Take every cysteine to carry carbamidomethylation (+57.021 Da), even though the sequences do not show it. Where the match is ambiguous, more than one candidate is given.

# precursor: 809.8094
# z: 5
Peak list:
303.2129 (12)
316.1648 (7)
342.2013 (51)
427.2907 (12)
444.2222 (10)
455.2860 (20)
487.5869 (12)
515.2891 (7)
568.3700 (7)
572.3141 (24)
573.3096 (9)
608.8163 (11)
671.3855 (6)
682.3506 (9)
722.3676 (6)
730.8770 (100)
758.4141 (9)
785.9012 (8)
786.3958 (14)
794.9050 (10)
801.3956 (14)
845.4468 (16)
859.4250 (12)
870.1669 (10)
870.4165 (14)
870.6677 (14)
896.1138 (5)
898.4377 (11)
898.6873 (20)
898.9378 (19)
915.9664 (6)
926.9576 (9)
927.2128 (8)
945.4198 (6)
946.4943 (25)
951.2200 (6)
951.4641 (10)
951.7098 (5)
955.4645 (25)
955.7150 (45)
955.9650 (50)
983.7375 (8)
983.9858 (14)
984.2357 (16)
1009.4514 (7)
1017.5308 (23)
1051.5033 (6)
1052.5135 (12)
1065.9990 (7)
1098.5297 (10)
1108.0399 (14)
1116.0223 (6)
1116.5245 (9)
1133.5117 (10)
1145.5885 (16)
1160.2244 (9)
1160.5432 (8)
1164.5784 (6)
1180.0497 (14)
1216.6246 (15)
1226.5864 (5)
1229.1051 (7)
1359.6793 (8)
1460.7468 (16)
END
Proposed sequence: ILDILGETCKSEPVKEEGSELEQPFAQATSSVGPDRK, 0.99
Elemental formula: C173H282N46O63S
Intensity explained: 57%
Measured neutral mass: 4044.011 Da
Residues the ladder does not order: I1-D3, G6-E12, P13-E17, G18-E20, P34-D35, R36-K37
Explained peaks: 303.2129: y2 | 316.1648: int PFA | 342.2013: b3 | 427.2907: a4 | 444.2222: int QPFA | 455.2860: b4 | 487.5869: y14^3+ | 515.2891: y4 | 568.3700: b5 | 572.3141: y5 | 573.3096: y5 isotope | 608.8163: y12^2+ | 671.3855: y6 | 682.3506: y13^2+ | 722.3676: y14-17^2+ | 730.8770: y14^2+ | 758.4141: y7 | 785.9012: y15-18^2+ | 786.3958: y15-17^2+ | 794.9050: y15^2+ | 845.4468: y8 | 859.4250: y16^2+ | 896.1138: y25^3+ | 915.9664: y17^2+ | 946.4943: y9 | 1017.5308: y10 | 1052.5135: y20^2+ | 1108.0399: b20^2+ | 1145.5885: y11 | 1164.5784: b21^2+ | 1216.6246: y12 | 1229.1051: b22^2+ | 1359.6793: b12 | 1460.7468: y14

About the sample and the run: The biological material was derived from Mus musculus. The sample: strain: E14TG2a embryonic stem cells; material: nuclear extract; genotype: control (no tagged E2F6); treatment: anti-HA immunoprecipitation. Mass spectrometer used: Q Exactive Plus.